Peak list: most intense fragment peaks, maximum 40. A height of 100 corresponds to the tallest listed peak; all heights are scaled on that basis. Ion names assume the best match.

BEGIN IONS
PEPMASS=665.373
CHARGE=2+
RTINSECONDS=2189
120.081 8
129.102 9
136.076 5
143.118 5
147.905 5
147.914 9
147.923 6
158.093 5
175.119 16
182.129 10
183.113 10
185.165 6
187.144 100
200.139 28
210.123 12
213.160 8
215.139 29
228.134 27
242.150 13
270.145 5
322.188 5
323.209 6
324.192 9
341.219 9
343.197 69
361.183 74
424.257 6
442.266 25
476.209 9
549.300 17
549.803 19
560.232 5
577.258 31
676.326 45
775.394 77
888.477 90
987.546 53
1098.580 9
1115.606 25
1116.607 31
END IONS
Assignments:
| m/z | ion |
|---|---|
| 187.14 | a2+ |
| 888.48 | y8+ |
| 775.39 | y7+ |
| 361.18 | y3+ |
| 343.20 | b3+ |
| 987.55 | y9+ |
| 676.33 | y6+ |
| 1116.61 | y10+ 13C |
| 577.26 | y5+ |
| 215.14 | b2+ |
| 200.14 | internal-QV-CO |
| 228.13 | internal-QV |
| 1115.61 | y10+ |
| 442.27 | b4+ |
| 549.80 | y10-H2O++ 13C |
| 549.30 | y10-H2O++ |
| 175.12 | y1+ |
| 242.15 | internal-IQ |
| 476.21 | y4+ |
| 341.22 | internal-IQV |
| 1098.58 | y10-NH3+ |
| 213.16 | internal-VI |
| 185.17 | internal-VI-CO |
| 424.26 | b4-H2O+ |
| 560.23 | y5-NH3+ |
| 158.09 | y1-NH3+ |
Match: TIQVIVVTDGER - confident, 99%
Monoisotopic mass: 1328.7300 Da
Matched intensity: 89%
Bond coverage: 9 of 11
Residues the ladder does not order: T1-I2, G10-E11

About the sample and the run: The digestion used trypsin. Recorded with HCD fragmentation (instrument: Orbitrap Fusion).